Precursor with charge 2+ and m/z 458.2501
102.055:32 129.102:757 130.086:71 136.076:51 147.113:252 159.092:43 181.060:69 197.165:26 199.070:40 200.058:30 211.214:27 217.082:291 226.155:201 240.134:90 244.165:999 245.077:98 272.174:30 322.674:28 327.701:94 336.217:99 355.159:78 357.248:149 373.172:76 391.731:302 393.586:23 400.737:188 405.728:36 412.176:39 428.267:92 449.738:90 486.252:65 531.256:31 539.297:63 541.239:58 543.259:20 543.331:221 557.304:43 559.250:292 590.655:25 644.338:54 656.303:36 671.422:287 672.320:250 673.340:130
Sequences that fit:
1. DEKWLPK - 99%
Calculated mass: 914.4862 Da | Error: -0.6 ppm | Backbone bonds with an ion: 6 of 6 | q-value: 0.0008 | Observed mass: 914.486 Da | Residues whose order the peaks leave open: none
Fragment assignments:
imm E 102.06
y1-H2O 129.10
y1-NH3 130.09
y1 147.11
imm W 159.09
a2 217.08
y2-H2O 226.16
y2 244.17
b2 245.08
y5-NH3^2+ 327.70
y5^2+ 336.22
b3-H2O 355.16
y3 357.25
b3 373.17
y6-H2O^2+ 391.73
y6^2+ 400.74
int KWL 428.27
precursor-NH3^2+ 449.74
a4 531.26
b4-H2O 541.24
y4 543.33
int EKWL 557.30
b4 559.25
y5 671.42

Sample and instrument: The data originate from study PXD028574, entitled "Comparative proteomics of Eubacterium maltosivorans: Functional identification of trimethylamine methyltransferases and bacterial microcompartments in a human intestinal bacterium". Material from Eubacterium maltosivorans was analysed. Recorded for this sample: material: cells; medium: basal medium with 2.5 g/L peptone and 2.5 g/L yeast extract; treatment: betaine; dose: 20 mM; time: late exponential phase. Digestion of the proteins employed trypsin. The instrument was Orbitrap Exploris 480, and the fragmentation method was HCD.